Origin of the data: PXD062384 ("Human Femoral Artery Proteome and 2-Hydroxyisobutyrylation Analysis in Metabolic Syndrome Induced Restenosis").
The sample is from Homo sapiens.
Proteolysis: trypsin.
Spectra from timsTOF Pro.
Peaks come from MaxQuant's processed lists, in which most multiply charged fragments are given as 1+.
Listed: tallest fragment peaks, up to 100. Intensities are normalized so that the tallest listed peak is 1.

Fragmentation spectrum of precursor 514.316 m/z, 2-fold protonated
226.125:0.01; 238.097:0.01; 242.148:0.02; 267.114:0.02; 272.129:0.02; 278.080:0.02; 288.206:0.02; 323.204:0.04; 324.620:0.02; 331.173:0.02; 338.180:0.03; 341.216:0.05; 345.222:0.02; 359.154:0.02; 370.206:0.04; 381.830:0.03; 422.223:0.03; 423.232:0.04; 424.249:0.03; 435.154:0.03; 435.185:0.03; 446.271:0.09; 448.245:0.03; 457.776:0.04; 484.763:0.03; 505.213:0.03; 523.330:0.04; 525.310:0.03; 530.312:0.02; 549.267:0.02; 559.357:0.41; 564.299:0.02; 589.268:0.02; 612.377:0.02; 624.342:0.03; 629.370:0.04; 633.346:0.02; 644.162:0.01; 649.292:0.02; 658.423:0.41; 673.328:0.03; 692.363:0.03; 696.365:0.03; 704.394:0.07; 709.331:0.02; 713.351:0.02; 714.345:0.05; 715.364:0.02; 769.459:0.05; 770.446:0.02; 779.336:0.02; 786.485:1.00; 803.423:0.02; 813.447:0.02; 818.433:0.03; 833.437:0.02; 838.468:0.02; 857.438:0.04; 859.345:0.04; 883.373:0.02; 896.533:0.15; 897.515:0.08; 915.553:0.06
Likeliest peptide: LQQVLTGLR
Confidence: high, 99%
Also possible: none found
PTMs: none
Formula: C45H82N14O13
Calculated monoisotopic mass: 1026.6186 Da
Explained intensity: 64%
Cleavages seen: 7 of 8
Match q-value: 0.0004
Taxon: Homo sapiens
Observed mass: 1026.617 Da
Fragment ions: 242.148 = b2 | 288.206 = y2 | 341.216 = QVL internal | 345.222 = y3 | 370.206 = b3 | 446.271 = y4 | 457.776 = y8^2 | 559.357 = y5 | 658.423 = y6 | 769.459 = y7-NH3 | 786.485 = y7 | 896.533 = y8-H2O | 897.515 = y8-NH3